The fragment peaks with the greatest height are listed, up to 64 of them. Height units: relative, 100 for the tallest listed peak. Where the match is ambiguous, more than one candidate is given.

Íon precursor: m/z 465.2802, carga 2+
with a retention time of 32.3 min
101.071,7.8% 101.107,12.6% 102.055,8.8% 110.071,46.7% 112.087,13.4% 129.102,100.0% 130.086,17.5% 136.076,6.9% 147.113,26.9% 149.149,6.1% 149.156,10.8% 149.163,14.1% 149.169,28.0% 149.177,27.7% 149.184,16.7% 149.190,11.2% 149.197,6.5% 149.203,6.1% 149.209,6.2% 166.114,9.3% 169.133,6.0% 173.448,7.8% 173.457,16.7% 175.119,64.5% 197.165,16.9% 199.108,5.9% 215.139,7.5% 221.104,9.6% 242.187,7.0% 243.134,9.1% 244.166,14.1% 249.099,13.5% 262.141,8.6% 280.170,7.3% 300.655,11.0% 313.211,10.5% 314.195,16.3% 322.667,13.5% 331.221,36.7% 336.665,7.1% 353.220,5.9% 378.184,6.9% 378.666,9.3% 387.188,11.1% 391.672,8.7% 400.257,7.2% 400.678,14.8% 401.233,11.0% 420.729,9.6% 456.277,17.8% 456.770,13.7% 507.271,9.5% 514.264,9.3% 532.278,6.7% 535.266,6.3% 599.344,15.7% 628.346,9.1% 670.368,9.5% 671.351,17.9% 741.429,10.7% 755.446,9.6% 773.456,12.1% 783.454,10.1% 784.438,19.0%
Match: KLEIDRR (prob. 0.98)
Modified residues: none | Explained intensity: 34% | Bond coverage: 5 of 6 | Protein match: GTPase HflX (hflX, D5RDR1) | Neutral mass: 928.546 Da
Peaks accounted for: a1 101.107 | imm. E 102.055 | imm. R-NH3 112.087 | y1 175.119 | b2 242.187 | y4 2+ 280.170 | y2-H2O 313.211 | y2-NH3 314.195 | y2 331.221 | b3-H2O 353.220 | y6 2+ 401.233 | prec-H2O 2+ 456.277 | prec-NH3 2+ 456.770 | internal EIDR 514.264 | b5 599.344 | y5-H2O 670.368 | y5-NH3 671.351 | b6 755.446 | y6-H2O 783.454 | y6-NH3 784.438

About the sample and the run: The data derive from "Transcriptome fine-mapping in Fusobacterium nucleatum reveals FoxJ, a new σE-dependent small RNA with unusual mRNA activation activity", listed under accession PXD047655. Origin (species): Fusobacterium nucleatum subsp. nucleatum ATCC 23726. The sample: strain: ATCC 23726; material: cells; genome: NZ_CP028109.1. Cleaved with trypsin. Fragmentation was carried out by HCD, with Orbitrap Fusion as the instrument.